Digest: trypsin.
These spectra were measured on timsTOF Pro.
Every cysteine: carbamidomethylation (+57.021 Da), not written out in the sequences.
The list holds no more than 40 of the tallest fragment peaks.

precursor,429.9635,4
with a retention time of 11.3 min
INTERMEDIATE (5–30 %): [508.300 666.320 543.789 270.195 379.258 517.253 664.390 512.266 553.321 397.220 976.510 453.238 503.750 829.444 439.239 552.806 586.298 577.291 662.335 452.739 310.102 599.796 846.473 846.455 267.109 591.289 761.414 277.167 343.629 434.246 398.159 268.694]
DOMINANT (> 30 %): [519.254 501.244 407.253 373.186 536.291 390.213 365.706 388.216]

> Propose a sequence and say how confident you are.
RIHEKEEEFENTR [99%]

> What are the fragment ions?
y4 519.254
y4-18 501.244
b3 407.253
y3-17 373.186
b4 536.291
y3 390.213
b6-18(2+) 388.216
a4 508.300
y5 666.320
b2 270.195
a3 379.258
b8-18(2+) 517.253
b5 664.390
b6(2+) 397.220
b7-18(2+) 452.739
b9(2+) 599.796
internal HE 267.109
b9-17(2+) 591.289